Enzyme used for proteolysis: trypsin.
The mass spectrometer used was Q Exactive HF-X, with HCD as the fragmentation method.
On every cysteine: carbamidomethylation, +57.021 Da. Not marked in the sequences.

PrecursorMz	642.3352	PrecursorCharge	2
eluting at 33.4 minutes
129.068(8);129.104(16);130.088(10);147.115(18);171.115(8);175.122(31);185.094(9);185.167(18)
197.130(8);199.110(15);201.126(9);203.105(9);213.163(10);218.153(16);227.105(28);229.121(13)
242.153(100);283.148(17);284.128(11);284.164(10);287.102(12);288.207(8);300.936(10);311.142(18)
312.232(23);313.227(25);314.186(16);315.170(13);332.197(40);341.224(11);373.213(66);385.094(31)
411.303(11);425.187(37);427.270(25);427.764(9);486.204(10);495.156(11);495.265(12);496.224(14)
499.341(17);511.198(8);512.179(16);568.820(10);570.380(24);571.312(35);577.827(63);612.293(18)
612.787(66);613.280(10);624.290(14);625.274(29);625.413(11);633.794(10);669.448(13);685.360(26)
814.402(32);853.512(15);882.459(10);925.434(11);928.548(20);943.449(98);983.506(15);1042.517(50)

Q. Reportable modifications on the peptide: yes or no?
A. No.

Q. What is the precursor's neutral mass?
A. 1282.656 Da, the result of (m/z minus 1.00728) times 2.

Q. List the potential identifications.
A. AGLVEENPTPEK
Match confidence: 99%
Alternatives: none found

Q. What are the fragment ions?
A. 129.07 b2; 129.10 y1-H2O; 130.09 y1-NH3; 147.12 y1; 242.15 b3; 313.23 a4; 341.22 b4; 373.21 y3; 571.31 y5; 685.36 y6; 814.40 y7; 925.43 y8-H2O; 943.45 y8; 1042.52 y9

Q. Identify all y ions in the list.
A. y1, y3, y5, y6, y7, y8 and y9.

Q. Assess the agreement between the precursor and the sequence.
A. The computed m/z is 642.3275; the error is therefore +11.9 ppm.

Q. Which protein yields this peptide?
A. Glutamate--tRNA ligase (gltX, A0AAW8RAL4, Carnobacterium divergens), residues 350 to 361.